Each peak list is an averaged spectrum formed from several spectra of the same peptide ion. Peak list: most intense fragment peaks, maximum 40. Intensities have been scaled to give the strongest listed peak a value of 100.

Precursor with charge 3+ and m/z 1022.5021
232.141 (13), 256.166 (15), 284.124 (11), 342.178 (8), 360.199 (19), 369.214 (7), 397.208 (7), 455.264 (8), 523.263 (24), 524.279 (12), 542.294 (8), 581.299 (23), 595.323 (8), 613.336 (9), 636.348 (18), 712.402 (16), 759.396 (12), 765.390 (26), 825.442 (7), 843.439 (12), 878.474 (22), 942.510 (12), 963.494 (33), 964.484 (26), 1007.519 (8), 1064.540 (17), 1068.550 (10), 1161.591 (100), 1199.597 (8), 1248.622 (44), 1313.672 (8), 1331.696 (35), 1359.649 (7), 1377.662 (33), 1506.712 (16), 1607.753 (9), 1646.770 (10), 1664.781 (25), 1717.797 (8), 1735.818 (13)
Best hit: AIAAGASAVMVGSMLAGTEESPGEIELYQGR
Confidence: 80%
Other possibilities: [Propionamide]-IAAGASAVMVGSMLAGTEESPGEIELYQGR (10%)
The evidence is split between these peptides.
Fragment assignments for the leading candidate:
ion	m/z
y2+	232.14
b3+	256.17
int(PGE)	284.12
y3+	360.20
int(PGEI)	397.21
b6+	455.26
y4+	523.26
b7-H2O+	524.28
b7+	542.29
y10++	581.30
b8-H2O+	595.32
b8+	613.34
y5+	636.35
b9+	712.40
y6+	765.39
b10+	843.44
y7+	878.47
b11+	942.51
y8+	1007.52
y9+	1064.54
b13-H2O+	1068.55
y10+	1161.59
b14-H2O+	1199.60
y11+	1248.62
y12-H2O+	1359.65
y12+	1377.66
y13+	1506.71
y14+	1607.75
y15-H2O+	1646.77
y15+	1664.78
y16-H2O+	1717.80
y16+	1735.82

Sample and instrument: Sample from Escherichia coli. Which fragmentation method? HCD.